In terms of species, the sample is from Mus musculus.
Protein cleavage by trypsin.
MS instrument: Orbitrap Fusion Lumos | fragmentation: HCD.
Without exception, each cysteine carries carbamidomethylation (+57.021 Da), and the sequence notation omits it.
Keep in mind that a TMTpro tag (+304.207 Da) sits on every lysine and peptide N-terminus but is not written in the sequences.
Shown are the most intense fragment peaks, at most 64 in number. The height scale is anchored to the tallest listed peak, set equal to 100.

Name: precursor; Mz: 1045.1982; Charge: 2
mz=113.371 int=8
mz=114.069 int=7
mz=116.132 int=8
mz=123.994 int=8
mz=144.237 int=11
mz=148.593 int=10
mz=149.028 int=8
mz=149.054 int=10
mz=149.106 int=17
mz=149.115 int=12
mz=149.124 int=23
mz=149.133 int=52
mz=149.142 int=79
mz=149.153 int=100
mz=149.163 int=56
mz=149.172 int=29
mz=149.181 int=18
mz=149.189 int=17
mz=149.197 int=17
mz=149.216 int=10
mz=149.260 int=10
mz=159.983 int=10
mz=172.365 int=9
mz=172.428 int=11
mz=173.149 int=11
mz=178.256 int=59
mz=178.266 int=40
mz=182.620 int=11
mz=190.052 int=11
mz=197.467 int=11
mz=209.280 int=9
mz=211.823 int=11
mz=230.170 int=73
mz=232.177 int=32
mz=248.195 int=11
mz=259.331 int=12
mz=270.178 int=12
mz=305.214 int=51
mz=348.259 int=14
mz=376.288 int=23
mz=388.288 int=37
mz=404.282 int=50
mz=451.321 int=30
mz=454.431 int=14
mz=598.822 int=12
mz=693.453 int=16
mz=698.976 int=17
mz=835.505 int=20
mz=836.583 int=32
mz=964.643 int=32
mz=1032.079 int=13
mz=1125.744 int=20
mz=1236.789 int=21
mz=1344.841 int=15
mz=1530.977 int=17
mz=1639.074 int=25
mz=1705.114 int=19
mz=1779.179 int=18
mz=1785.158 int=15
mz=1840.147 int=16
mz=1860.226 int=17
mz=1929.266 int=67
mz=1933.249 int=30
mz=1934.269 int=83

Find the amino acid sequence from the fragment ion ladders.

The 2+ precursor at m/z 1045.1982 corresponds to a neutral mass of 2088.382 Da.

y fragments, read from the C-terminus, starting with one water and one proton (19.018):
y1 451.321: +432.303 = K(+304.21)
y3 693.453: +242.132 = a gap that fits E + L/I (order open)
y4 1125.744: +432.291 = K(+304.21)
From the final y ion to the whole peptide (MH+): 963.65 = a gap, not read here

The b series goes from the N-terminus, and its starting value is a proton (1.007):
b1 404.282: +403.275 = V with the terminal +304.21
b2 836.583: +432.301 = K(+304.21)
b3 964.643: +128.060 = Q
b? 1639.074: +674.431 = a gap, not read here
What is left from the last b ion to MH+ less water: 432.30 = K(+304.21)

Sequence with mass gaps: VKQK[gap 242.132]K.

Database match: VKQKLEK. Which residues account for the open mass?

242.132 = LE (calculated 242.127)
The whole peptide comes to 2088.378 Da, against 2088.382 measured.

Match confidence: 0.90
Marked peaks: {"451.32": "y1 +K", "693.45": "y3 +LE", "1125.74": "y4 +K", "404.28": "b1 +V", "836.58": "b2 +K", "964.64": "b3 +Q", "698.98": "b4++ +K", "1639.07": "b6 +LE", "1236.79": "y5-NH3", "376.29": "a1", "305.21": "intact tag"}